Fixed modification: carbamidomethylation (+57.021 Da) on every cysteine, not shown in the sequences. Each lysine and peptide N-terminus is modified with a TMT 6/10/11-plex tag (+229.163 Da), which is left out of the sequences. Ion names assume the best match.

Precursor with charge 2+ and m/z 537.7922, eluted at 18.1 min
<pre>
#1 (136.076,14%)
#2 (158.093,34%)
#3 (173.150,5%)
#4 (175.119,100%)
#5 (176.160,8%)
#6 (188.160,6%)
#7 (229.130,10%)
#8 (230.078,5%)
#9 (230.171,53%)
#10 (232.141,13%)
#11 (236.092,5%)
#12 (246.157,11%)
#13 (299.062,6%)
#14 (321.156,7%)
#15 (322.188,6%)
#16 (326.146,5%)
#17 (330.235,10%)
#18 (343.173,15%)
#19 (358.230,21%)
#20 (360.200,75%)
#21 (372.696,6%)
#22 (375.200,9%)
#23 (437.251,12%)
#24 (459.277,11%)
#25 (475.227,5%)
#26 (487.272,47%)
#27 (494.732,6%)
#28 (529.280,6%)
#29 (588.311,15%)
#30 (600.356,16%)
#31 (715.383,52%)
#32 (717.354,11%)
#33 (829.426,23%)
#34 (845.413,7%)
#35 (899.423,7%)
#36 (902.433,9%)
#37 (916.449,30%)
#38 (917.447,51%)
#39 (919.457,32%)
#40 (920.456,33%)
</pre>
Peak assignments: y1 +R at 175.119, y2 +A at 246.157, y3 +N at 360.200, y4 +D at 475.227, y5 +I at 588.311, y6 +E at 717.354, b1 +Q at 358.230, b2 +E at 487.272, b3 +I at 600.356, b4 +D at 715.383, b5 +N at 829.426, y1-NH3 at 158.093, y2-NH3 at 229.130, y3-NH3 at 343.173, a1 at 330.235, a2 at 459.277, p-NH3++ at 529.280, internal-DN at 230.078, tag ion at 230.171
Interpretation: QEIDNAR - 99%
Elemental formula: C41[13C]4H76N13[15N]O16
Calculated monoisotopic mass: 1073.5668 Da
Matched intensity: 65%
Bonds covered: 6 of 6
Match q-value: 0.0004
Protein match: Homer protein homolog 1 (Homer1, Q9Z2Y3)
Species: Mus musculus
Neutral mass: 1073.570 Da
Order not shown by the fragments: none

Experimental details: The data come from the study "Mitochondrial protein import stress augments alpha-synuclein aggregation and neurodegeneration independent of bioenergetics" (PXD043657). The sample derives from Mus musculus. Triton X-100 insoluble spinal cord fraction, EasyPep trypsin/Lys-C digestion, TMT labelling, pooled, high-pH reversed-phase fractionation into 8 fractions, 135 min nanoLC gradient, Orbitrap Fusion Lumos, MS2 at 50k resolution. Experimental condition: material: spinal cord, Triton X-100 insoluble fraction; extract: 0.5% Triton X-100 insoluble fraction. Peptides were generated by digestion with trypsin. Data acquired on Orbitrap Fusion Lumos.